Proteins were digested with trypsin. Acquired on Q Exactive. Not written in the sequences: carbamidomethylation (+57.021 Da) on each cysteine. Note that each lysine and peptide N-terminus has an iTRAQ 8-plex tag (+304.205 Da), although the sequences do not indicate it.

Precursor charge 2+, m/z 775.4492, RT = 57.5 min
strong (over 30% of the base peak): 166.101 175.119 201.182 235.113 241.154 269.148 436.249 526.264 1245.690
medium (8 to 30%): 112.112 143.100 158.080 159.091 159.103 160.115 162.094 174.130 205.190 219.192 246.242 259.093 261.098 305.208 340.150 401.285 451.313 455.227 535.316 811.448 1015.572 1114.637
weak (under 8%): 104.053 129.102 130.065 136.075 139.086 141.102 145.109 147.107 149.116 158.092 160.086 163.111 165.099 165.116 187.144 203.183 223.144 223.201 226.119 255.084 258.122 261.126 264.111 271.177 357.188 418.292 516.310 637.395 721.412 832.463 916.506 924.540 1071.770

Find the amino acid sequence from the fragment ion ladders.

Precursor at m/z 775.4492 and 2+, hence neutral mass 1548.884 Da.

y series from the C-terminal end, starting value H2O + H+ (19.018):
y1 175.119: +156.101 = R
y3 401.285: +226.166 = tentatively L/I + L/I
y4 516.310: +115.025 = D
y(n) 916.506: +400.196 = an unread stretch
y(n) 1015.572: +99.066 = V
y(n) 1114.637: +99.065 = V
From the last y ion to the whole peptide (MH+): 435.25 = M with the terminal +304.21

b series from the N-terminal end, starting value H+ (1.007):
b1 436.249: +435.242 = M with the terminal +304.21
b2 535.316: +99.067 = V
b(n) 721.412: +186.096 = a gap (could be W, or S + V, in either order)

From b 721.412, y 916.506 and the neutral mass: 87.02 = S
From b 721.412, y 516.310 and the neutral mass: 313.18 = an unread stretch

Sequence with mass gaps: MVVS[gap 313.18]D[gap 226.166]R.

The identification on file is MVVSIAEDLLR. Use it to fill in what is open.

The gap of 313.18 is IAE, calculated 313.164.
The gap of 226.166 is LL, calculated 226.168.
The whole peptide comes to 1548.885 Da, against 1548.884 measured.

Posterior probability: 99%
Labelled peaks:
104.053  imm M
158.092  y1-17
175.119  y1
271.177  y2-17
305.208  whole tag
401.285  y3
436.249  b1
516.310  y4
535.316  b2
721.412  b4
811.448  y7-18
916.506  y8
1015.572  y9
1114.637  y10